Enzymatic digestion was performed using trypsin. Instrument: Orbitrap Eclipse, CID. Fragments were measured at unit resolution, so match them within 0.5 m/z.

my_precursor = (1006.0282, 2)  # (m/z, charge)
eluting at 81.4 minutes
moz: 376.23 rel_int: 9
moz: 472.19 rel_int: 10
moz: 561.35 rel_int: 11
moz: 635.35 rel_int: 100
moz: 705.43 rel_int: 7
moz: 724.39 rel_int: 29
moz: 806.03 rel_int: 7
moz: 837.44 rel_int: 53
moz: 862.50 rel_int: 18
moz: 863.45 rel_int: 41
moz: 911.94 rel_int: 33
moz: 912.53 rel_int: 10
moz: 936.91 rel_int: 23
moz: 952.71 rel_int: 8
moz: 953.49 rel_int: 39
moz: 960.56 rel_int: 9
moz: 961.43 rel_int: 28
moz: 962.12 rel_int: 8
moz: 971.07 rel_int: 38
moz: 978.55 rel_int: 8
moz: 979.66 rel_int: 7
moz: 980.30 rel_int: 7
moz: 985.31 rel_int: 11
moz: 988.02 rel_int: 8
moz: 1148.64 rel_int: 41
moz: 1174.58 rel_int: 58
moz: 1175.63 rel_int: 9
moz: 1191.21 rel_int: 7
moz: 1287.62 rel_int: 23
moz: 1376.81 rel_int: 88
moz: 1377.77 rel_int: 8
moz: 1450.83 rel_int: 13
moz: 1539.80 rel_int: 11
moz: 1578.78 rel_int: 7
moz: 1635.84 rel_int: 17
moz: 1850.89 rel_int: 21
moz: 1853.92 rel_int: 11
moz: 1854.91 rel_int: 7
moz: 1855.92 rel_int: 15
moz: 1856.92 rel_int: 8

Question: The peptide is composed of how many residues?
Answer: 16 residues in total.

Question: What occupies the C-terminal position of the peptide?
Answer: R, arginine.

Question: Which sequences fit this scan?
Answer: (+304.21)-AGGAYLPVDLDYPAER
Confidence in the match: firm, 99%

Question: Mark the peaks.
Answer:
y4: 472.19
y5: 635.35
y7: 863.45
y8: 978.55
y10: 1174.58
y11: 1287.62
y12: 1450.83
y14: 1578.78
y15: 1635.84
b1: 376.23
b4: 561.35
b5: 724.39
b6: 837.44
b9: 1148.64
b11: 1376.81
b12: 1539.80
y8-NH3: 961.43
y10 isotope: 1175.63
b11 isotope: 1377.77